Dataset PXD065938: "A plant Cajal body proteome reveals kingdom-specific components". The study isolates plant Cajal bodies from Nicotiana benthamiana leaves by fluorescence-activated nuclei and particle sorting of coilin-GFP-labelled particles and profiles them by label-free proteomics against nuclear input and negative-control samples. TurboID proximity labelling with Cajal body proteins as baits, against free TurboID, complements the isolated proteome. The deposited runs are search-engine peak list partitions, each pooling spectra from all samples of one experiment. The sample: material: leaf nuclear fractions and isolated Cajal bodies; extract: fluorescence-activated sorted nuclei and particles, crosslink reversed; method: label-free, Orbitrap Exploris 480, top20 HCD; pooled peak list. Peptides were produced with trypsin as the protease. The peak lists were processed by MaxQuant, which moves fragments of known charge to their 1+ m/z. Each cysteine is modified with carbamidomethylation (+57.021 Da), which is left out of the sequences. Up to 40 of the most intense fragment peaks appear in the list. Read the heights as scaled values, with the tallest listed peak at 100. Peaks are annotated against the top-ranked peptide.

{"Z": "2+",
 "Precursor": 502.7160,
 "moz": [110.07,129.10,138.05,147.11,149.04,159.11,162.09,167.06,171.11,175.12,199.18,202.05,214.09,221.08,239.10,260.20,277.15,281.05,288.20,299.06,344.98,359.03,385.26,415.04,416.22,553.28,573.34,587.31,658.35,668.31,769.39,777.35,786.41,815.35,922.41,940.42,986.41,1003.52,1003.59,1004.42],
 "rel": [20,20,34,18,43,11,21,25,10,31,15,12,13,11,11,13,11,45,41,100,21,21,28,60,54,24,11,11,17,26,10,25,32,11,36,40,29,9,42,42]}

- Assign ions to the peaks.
  - y1 +R, 175.12
- y4 +PSG, 416.22
- y5 +H, 553.28
- y5(2+), 277.15
- y6 +D, 668.31
- y7 +M[Oxidation], 815.35
- a1, 162.09
- prec, 1004.42
- immonium H, 110.07

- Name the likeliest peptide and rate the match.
  [Acetyl]-FM[Oxidation]DHPSGR (highly likely, 85%)